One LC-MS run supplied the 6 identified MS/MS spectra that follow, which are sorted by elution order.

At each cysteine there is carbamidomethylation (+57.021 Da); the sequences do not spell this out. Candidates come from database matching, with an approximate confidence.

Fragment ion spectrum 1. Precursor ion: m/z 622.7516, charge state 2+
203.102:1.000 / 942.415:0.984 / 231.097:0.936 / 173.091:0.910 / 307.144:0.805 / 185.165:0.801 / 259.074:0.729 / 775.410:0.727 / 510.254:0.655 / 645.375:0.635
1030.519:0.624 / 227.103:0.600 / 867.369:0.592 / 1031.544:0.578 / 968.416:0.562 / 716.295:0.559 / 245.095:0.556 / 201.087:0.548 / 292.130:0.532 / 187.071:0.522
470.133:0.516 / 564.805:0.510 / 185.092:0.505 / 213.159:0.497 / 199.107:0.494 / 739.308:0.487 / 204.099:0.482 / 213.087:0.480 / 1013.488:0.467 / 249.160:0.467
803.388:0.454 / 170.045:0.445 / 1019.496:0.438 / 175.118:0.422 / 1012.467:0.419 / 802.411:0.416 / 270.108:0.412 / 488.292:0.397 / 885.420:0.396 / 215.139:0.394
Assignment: EM(ox)TGAGM(ox)LDCK (0.90)
Elemental formula: C47H81N13O20S3
Error: +0.3 ppm
Matched intensity: 16%
Neutral mass: 1243.489 Da
Order not fixed by the main ion series: E1-M2, G4-A5, G6-D9, C10-K11
Peak assignments: y(2) 307.14; b(2)-18 259.07; y(8) 867.37; y(9) 968.42; y(6) 739.31; b(2)-64 213.09

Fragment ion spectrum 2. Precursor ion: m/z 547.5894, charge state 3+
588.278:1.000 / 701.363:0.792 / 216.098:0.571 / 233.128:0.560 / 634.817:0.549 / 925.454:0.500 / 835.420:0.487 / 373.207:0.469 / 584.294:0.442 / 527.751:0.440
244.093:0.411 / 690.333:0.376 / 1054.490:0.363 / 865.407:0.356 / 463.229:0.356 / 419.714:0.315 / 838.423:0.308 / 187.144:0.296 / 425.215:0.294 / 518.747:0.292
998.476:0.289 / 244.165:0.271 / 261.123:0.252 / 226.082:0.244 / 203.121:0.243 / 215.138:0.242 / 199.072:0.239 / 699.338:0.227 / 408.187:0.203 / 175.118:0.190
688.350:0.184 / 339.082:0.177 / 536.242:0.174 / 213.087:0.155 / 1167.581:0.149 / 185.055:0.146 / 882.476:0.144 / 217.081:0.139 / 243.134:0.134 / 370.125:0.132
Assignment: NEETLESHIYYSR (0.99)
Elemental formula: C71H105N19O26
Error: -0.9 ppm
Matched intensity: 69%
Neutral mass: 1639.746 Da
Order not fixed by the main ion series: N1-E2, Y11-S12
Peak assignments: y(4) 588.28; y(5) 701.36; a(2) 216.10; y(10)^2 634.82; y(7) 925.45; y(9)^2 584.29; y(8)^2 527.75; b(2) 244.09; y(11)-18^2 690.33; y(8) 1054.49; y(7)^2 463.23; y(6)^2 419.71; y(6) 838.42; int(TL-28) 187.14; y(3) 425.22; y(8)-18^2 518.75; b(2)-18 226.08; int(TL) 215.14; int(ES-18) 199.07; y(11)^2 699.34; y(3)-17 408.19; y(1) 175.12; y(9) 1167.58; int(ES) 217.08; int(LE) 243.13

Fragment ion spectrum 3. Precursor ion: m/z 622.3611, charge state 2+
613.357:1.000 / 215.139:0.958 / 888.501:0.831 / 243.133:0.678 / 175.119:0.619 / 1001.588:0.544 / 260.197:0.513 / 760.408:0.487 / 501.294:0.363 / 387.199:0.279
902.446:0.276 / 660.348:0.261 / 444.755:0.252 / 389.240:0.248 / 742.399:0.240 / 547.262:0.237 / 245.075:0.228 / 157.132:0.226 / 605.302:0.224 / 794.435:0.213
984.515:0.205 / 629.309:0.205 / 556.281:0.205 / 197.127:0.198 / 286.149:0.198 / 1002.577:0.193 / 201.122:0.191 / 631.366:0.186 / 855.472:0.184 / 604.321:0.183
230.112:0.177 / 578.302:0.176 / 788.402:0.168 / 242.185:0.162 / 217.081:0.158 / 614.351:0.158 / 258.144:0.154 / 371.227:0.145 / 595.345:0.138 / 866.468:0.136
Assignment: EIIKELEELK (0.99)
Elemental formula: C56H98N12O19
Error: +0.4 ppm
Matched intensity: 58%
Neutral mass: 1242.708 Da
Order not fixed by the main ion series: E1-I2, L6-E7, L9-K10
Peak assignments: b(5) 613.36; a(2) 215.14; y(7) 888.50; b(2) 243.13; y(8) 1001.59; y(2) 260.20; y(6) 760.41; y(8)^2 501.29; y(7)^2 444.76; y(3) 389.24; y(6)-18 742.40; b(8) 984.52; y(5) 631.37; y(2)-18 242.19; int(KE) 258.14; y(3)-18 371.23; b(5)-18 595.35

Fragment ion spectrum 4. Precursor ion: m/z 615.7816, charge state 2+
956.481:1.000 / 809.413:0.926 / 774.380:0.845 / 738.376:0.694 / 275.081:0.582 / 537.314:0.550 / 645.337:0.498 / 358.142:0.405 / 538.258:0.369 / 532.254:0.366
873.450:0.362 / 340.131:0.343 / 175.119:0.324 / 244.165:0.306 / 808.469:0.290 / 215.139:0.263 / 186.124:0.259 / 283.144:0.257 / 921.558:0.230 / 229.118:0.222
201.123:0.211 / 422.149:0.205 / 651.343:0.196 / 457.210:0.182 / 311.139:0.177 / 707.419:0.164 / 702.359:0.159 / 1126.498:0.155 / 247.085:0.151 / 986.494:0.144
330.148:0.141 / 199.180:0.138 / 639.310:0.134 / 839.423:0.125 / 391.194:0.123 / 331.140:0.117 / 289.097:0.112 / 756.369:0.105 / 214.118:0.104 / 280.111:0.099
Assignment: NCFASLFTDR (0.99)
Elemental formula: C53H79N15O17S
Error: -1.0 ppm
Matched intensity: 38%
Neutral mass: 1229.549 Da
Order not fixed by the main ion series: N1-C2, T8-D9
Peak assignments: y(8) 956.48; y(7) 809.41; y(6) 738.38; b(2) 275.08; y(4) 538.26; y(1) 175.12; b(3) 422.15; y(5) 651.34; a(2) 247.09; y(3) 391.19

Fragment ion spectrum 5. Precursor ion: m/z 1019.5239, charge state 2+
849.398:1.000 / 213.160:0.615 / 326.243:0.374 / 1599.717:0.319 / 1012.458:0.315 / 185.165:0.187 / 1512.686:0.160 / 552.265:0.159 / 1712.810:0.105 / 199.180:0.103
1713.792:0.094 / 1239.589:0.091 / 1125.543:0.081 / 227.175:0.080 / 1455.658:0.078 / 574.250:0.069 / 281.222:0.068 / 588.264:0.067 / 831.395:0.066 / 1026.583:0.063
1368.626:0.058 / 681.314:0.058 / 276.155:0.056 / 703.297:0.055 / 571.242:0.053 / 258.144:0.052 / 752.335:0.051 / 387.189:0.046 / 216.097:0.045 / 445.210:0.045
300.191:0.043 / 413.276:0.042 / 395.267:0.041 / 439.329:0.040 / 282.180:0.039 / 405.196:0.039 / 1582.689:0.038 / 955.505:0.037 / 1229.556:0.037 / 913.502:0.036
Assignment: VLIISGSENLYPAEFEEK (0.99)
Elemental formula: C93H144N20O31
Error: +1.3 ppm
Matched intensity: 88%
Neutral mass: 2037.033 Da
Order not fixed by the main ion series: V1-L2, P12-A13, E17-K18
Peak assignments: y(7) 849.40; b(2) 213.16; b(3) 326.24; y(14) 1599.72; y(8) 1012.46; a(2) 185.17; y(13) 1512.69; y(4) 552.27; y(15) 1712.81; int(LI-28) 199.18; y(10) 1239.59; y(9) 1125.54; int(LI) 227.18; y(12) 1455.66; int(PAEFE) 574.25; y(7)-18 831.40; b(10) 1026.58; y(11) 1368.63; y(5) 681.31; y(2) 276.16; int(PAEFEE) 703.30; y(2)-18 258.14; y(3)-18 387.19; int(PAEF) 445.21; b(4) 439.33; y(3) 405.20; y(14)-17 1582.69; b(9) 913.50

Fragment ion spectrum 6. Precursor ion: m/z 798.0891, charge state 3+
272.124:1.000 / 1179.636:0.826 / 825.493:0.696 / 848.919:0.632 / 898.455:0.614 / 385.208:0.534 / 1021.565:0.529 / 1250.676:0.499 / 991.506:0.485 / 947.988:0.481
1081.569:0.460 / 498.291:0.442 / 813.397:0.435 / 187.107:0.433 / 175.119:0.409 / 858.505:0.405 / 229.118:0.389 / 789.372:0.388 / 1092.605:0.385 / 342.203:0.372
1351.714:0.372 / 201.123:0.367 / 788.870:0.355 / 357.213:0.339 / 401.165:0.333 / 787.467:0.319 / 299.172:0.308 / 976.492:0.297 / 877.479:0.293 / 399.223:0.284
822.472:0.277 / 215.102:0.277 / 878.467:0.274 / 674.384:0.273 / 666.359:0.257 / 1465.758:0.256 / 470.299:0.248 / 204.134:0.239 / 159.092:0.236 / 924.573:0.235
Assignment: GVDLLVVACNTASAYALEELKR (0.99)
Elemental formula: C104H174N28O34S
Error: -0.6 ppm
Matched intensity: 67%
Neutral mass: 2391.245 Da
Order not fixed by the main ion series: G1-D3, E18-K21
Peak assignments: b(3) 272.12; y(10) 1179.64; y(15)^2 848.92; y(16)^2 898.46; b(4) 385.21; y(8) 1021.57; y(11) 1250.68; y(17)^2 947.99; b(5) 498.29; y(14)^2 813.40; int(VD-28) 187.11; y(1) 175.12; y(7) 858.51; int(DL) 229.12; y(9) 1092.61; int(DLL) 342.20; y(12) 1351.71; int(DL-28) 201.12; a(4) 357.21; y(6) 787.47; int(VD) 215.10; y(5) 674.38; y(13) 1465.76; a(5) 470.30

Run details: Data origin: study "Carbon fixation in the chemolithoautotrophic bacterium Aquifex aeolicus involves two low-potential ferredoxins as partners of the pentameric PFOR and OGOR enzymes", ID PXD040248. The sample under study is from Aquifex aeolicus. The sample: strain: VF5; material: cells; medium: SME mineral medium with thiosulfate under H2/CO2; time: late exponential phase; extract: total protein extract (5% SDS), S-Trap digestion. Protease used: trypsin. The spectra come from Q Exactive, and fragmentation was by HCD.